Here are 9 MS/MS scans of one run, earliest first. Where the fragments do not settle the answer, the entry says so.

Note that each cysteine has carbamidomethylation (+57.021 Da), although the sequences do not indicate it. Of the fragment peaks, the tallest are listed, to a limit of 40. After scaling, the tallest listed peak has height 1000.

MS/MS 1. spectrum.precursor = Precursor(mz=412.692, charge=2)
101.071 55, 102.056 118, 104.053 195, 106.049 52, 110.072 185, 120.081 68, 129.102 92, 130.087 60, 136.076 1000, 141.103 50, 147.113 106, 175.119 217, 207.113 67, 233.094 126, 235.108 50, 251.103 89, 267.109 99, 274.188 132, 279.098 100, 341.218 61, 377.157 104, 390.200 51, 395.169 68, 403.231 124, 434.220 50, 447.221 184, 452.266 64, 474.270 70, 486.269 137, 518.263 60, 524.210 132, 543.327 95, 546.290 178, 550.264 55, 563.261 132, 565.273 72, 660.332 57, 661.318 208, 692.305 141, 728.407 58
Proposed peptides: {"YDVGGGEK": "85%"}
Calculated monoisotopic mass: 823.3712 Da
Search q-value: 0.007
Measured neutral mass: 823.369 Da
Order taken from the database: G5-E7
Ion assignments:
immonium E	102.056
y1-H2O	129.102
y1-NH3	130.087
immonium Y	136.076
y1	147.113
a2	251.103
b2	279.098
y4	390.200
y5	447.221
y6	546.290
y7	661.318

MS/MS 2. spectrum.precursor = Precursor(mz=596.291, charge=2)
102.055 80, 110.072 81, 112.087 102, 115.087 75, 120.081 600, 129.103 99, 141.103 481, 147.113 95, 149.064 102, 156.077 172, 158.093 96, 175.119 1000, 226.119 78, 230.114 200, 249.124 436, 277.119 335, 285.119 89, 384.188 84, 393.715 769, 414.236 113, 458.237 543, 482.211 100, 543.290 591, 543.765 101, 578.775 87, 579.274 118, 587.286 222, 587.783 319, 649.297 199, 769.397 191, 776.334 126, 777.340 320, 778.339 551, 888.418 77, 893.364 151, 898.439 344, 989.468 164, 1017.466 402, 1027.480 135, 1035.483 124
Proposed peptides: {"FEESRPAAER": "90%"}
Calculated monoisotopic mass: 1190.5680 Da
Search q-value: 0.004
From protein: Heat shock protein 75 kDa, mitochondrial (RCJMB04_2d7, Q5ZMF6)
Measured neutral mass: 1190.567 Da
Order taken from the database: F1-E2, S4-R5, P6-A8
Ion assignments:
immonium E	102.055
immonium R-NH3	112.087
immonium F	120.081
y1-NH3	158.093
y1	175.119
a2	249.124
b2	277.119
y7²⁺	393.715
y8²⁺	458.237
y5	543.290
parent-H2O²⁺	587.286
parent-NH3²⁺	587.783
b5	649.297
y7-NH3	769.397
b8	888.418
y8-NH3	898.439
a9	989.468
b9	1017.466
y9-NH3	1027.480

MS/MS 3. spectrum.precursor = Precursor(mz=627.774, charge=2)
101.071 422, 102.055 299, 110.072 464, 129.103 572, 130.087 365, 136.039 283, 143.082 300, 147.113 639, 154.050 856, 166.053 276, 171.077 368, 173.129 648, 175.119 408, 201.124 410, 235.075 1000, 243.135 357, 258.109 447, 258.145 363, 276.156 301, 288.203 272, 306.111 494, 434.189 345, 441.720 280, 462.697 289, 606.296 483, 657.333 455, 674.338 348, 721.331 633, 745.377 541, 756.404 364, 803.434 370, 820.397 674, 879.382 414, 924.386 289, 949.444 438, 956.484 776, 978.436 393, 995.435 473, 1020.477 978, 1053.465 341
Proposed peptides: no peptide assigned
Measured neutral mass: 1253.533 Da

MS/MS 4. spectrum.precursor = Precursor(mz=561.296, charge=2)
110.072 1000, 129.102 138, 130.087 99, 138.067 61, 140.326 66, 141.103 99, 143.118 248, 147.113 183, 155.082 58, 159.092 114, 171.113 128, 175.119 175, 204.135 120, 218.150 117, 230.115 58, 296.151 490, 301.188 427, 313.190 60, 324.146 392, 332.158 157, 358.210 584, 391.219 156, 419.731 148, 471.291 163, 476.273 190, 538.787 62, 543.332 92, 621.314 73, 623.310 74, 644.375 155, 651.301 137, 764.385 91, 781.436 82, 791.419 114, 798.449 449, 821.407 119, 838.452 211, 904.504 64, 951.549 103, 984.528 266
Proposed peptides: {"WHQQALPGGK": "75%", "HWQQALPGGK": "5%"}
These differ by one swap of neighbours.
Measured neutral mass: 1120.577 Da
Ion assignments (first sequence):
immonium H	110.072
y1-H2O	129.102
y1-NH3	130.087
y1	147.113
int PG	155.082
immonium W	159.092
y2	204.135
a2	296.151
int QAL	313.190
b2	324.146
y4	358.210
y8-NH3²⁺	391.219
y5	471.291
a5	623.310
b5	651.301
b6	764.385
y8	798.449

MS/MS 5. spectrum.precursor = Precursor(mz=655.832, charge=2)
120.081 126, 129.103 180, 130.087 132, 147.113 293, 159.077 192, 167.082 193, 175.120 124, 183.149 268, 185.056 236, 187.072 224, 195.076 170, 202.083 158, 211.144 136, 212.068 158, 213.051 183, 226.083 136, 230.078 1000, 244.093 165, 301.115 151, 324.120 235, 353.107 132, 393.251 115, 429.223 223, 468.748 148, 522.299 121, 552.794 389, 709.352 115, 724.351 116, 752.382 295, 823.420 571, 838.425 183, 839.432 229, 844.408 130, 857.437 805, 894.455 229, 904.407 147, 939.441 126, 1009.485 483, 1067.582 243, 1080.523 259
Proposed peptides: {"QDPLPEDQLQK": "60%"}
Measured neutral mass: 1309.649 Da
Ion assignments:
y1-H2O	129.103
y1-NH3	130.087
y1	147.113
b2-H2O	226.083
b2	244.093
b3-NH3	324.120
y7²⁺	429.223
y7-H2O	839.432
y7	857.437
y9	1067.582

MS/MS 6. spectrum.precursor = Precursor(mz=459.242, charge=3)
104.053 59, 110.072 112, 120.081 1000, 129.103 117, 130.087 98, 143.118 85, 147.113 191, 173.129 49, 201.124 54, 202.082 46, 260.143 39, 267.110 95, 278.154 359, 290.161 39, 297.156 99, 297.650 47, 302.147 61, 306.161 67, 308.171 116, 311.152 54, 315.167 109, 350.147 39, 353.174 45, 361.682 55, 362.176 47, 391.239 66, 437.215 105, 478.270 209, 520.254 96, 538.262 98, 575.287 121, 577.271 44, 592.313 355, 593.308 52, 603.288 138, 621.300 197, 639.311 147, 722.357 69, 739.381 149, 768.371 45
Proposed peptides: unidentified
Measured neutral mass: 1374.704 Da

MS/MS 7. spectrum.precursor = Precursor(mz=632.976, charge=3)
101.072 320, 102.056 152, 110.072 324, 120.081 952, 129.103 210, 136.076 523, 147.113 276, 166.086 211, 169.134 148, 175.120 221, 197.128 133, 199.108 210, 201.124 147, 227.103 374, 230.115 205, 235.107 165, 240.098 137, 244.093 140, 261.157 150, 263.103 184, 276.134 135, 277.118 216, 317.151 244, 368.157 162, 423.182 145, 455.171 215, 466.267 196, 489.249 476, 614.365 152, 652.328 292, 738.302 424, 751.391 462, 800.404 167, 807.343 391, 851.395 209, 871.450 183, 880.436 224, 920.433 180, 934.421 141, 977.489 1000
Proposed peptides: {"MDHAPPSALPEVCFIGR": "90%"}
Calculated monoisotopic mass: 1895.9022 Da
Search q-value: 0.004
From protein: GTP-binding protein 8 (GTPBP8, A0A8V0XFJ3)
Measured neutral mass: 1895.906 Da
Order taken from the database: M1-A4, P5-A8, C13-G16
Ion assignments:
immonium E	102.056
immonium H	110.072
immonium F	120.081
y1	175.120
int PE-CO	199.108
int PE	227.103
b4	455.171
int PPSAL	466.267
y8²⁺	489.249
y5	652.328
y6	751.391
b8	807.343
y7	880.436
b9	920.433
y8	977.489

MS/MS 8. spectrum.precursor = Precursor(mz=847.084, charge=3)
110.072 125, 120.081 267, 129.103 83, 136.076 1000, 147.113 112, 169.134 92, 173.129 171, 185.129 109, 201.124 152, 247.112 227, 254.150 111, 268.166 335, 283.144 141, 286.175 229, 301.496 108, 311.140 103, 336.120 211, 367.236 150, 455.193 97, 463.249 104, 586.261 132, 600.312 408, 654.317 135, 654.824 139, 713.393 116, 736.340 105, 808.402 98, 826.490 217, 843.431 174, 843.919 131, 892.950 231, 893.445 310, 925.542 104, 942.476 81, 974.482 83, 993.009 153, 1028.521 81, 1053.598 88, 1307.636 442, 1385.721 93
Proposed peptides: unassigned
Measured neutral mass: 2538.230 Da

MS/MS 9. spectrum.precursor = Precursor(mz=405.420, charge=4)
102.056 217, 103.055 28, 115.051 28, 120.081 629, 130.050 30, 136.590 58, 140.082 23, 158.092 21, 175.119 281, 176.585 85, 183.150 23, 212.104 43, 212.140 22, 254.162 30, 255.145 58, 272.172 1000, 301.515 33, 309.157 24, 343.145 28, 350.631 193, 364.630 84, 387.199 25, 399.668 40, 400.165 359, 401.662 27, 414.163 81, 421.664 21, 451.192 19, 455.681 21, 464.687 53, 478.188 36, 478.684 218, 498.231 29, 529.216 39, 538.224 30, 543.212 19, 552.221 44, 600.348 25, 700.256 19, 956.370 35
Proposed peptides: {"YGAKECSFCEDPR": "85%"}
Calculated monoisotopic mass: 1617.6552 Da
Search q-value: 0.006
Measured neutral mass: 1617.651 Da
Order taken from the database: Y1-C9
Ion assignments:
immonium E	102.056
immonium F	120.081
y2²⁺	136.590
y1-NH3	158.092
y1	175.119
y2-H2O	254.162
y2-NH3	255.145
y2	272.172
y3	387.199
y4-H2O	498.231
b9-H2O²⁺	543.212
b9²⁺	552.221

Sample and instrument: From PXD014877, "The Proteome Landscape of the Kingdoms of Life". A survey of the proteomes of about 100 taxonomically diverse organisms from all kingdoms of life (bacteria, archaea, protists, fungi, plants, animals), measured with one standardized workflow using a microstructured chromatography column. Eukaryotic digests were split into 8 high-pH reversed-phase fractions, while prokaryotes were measured as single runs. The data are used to compare proteome composition across species and to train peptide property prediction. Sample details: organism: Gallus gallus; fraction: high-pH fraction 7. For digestion, trypsin was used. The spectra come from Q Exactive, and fragmentation was by HCD.